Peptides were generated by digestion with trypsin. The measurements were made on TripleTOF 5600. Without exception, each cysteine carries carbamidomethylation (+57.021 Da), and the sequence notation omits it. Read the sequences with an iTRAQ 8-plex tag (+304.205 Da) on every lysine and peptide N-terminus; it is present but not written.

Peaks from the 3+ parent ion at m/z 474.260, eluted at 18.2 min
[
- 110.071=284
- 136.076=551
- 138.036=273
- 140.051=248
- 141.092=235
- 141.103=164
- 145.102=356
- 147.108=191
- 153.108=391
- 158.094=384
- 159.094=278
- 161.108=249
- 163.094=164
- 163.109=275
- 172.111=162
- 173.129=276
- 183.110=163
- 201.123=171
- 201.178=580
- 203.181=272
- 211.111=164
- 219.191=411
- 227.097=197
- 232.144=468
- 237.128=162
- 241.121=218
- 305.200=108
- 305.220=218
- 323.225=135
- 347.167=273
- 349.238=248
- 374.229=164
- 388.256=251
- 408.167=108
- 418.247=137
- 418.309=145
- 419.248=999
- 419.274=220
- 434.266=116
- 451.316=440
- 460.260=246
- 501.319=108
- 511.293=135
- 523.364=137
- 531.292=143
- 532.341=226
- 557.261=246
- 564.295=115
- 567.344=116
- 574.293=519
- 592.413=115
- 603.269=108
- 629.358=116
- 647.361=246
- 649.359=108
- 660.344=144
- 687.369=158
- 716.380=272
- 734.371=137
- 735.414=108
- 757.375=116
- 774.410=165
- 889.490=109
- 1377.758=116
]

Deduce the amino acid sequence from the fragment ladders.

The precursor at m/z 474.260, charge 3+, has a neutral mass of 1419.758 Da.

y series, reading in from the C-terminus, initial value water plus a proton (19.018):
y2 232.144: +213.126 = maybe G + R, or N + V; order not shown
y3 347.167: +115.023 = D
y4 460.260: +113.093 = L/I
y5 574.293: +114.033 = N
y6 687.369: +113.076 = L/I
y7 774.410: +87.041 = S
Whole peptide (MH+) minus the last y ion: 646.36 = a stretch of undetermined residues

b series, read from the N-terminus, starting from a proton (1.007):
b1 419.248: +418.241 = N with the terminal +304.21
b2 532.341: +113.093 = L/I
b3 647.361: +115.020 = D

The steps fix NLDSLNLD<213.126>, where a mass stands for residues that they leave open. Mass does not tell L from I, so L stands for either.

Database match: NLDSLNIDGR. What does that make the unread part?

The gap of 213.126 is GR, calculated 213.123.
Whole peptide: calculated 1419.762 Da, measured 1419.758.

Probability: 0.99
What each peak is:
mz,ion
232.144,y2+
347.167,y3+
460.260,y4+
574.293,y5+
687.369,y6+
774.410,y7+
419.248,b1+
532.341,b2+
647.361,b3+
734.371,b4+
158.094,y1-NH3+
557.261,y5-NH3+
757.375,y7-NH3+
629.358,b3-H2O+
716.380,b4-H2O+